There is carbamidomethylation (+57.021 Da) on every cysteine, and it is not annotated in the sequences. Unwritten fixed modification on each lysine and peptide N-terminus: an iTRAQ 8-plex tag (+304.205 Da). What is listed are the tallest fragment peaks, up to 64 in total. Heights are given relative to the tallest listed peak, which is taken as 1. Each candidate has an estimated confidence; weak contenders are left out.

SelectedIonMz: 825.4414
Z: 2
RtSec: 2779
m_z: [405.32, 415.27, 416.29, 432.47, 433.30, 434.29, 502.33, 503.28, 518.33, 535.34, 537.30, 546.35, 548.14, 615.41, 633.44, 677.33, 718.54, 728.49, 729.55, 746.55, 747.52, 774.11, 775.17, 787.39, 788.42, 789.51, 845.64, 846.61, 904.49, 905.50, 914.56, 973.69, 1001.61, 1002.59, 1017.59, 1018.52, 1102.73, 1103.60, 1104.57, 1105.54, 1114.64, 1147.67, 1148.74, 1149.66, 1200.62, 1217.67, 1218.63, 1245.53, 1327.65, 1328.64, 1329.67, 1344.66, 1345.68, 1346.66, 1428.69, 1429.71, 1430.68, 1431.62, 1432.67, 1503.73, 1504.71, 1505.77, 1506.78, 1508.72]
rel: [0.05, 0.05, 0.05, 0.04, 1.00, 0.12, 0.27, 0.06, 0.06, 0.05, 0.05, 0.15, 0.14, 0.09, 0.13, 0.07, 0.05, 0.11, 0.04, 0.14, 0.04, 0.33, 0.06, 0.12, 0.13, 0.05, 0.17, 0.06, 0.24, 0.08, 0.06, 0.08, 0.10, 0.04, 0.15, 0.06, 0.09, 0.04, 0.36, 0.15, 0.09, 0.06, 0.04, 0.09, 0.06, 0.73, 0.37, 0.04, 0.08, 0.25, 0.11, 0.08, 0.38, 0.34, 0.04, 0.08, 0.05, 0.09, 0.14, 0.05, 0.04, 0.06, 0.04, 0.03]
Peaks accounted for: 677.33 -> y6+ | 904.49 -> y8+ +VQ | 1017.59 -> y9+ +L | 1104.57 -> y10+ +S | 1217.67 -> y11+ +L | 546.35 -> b2+ +QL | 633.44 -> b3+ +S | 746.55 -> b4+ +L | 845.64 -> b5+ +V | 973.69 -> b6+ +Q | 1102.73 -> b7+ +E | 415.27 -> y4-H2O+ | 416.29 -> y4-NH3+ | 787.39 -> y7-H2O+ | 788.42 -> y7-NH3+ | 615.41 -> b3-H2O+ | 728.49 -> b4-H2O+ | 1344.66 -> b10-NH3+ | 405.32 -> a1+ | 518.33 -> a2+ | 718.54 -> a4+ | 433.30 -> y4+ or b1+ | 747.52 -> b4+ isotope | 789.51 -> y7-NH3+ isotope | 846.61 -> b5+ isotope | 905.50 -> y8+ isotope | 1018.52 -> y9+ isotope | 1103.60 -> b7+ isotope | 1105.54 -> y10+ isotope | 1218.63 -> y11+ isotope
Matches:
- QLSLVQEDGSNR, 99%
PTMs: only the fixed ones
Calculated mass: 1648.8687 Da
Mass error: -0.3 ppm
Explained intensity: 58%
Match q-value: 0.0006
Observed mass: 1648.868 Da
Order taken from the database: D8-R12

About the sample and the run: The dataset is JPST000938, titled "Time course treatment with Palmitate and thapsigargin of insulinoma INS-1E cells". Sample: Rattus rattus. Experimental condition: material: INS-1E insulinoma cells; strain: INS-1E. The proteins had been digested by trypsin. Which instrument and fragmentation? LTQ Orbitrap Velos and CID. Fragments were measured at unit resolution, so match them within 0.5 m/z.